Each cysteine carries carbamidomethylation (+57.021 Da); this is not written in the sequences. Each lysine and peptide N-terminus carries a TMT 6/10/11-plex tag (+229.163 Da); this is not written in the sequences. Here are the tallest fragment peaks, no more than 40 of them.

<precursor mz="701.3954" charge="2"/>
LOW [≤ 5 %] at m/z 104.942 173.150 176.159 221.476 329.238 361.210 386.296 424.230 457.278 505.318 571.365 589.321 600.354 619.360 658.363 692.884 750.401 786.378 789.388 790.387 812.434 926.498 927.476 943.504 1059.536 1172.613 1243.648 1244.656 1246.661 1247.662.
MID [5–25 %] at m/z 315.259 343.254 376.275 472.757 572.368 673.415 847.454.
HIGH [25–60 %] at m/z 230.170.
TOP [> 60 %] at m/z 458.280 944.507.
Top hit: IDPPMNEK (high, 99%)
Monoisotopic mass: 1400.7739 Da; Cleavages seen: 7 of 7; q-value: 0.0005; Measured neutral mass: 1400.776 Da
Ion assignments: b2 = 458.280; y6 = 944.507; tag ion = 230.170; b1 = 343.254; y6 2+ = 472.757; y1 = 376.275; a1 = 315.259; y5 = 847.454; y7 = 1059.536; y3 = 619.360; y6-NH3 = 927.476; y2 = 505.318; precursor-NH3 2+ = 692.884; y4 = 750.401; y6-H2O = 926.498; y5 2+ = 424.230

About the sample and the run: In terms of species, the sample is from Oceanidesulfovibrio marinus. Peptides were generated by digestion with trypsin. Spectra were acquired by HCD fragmentation; the instrument was Q Exactive Plus.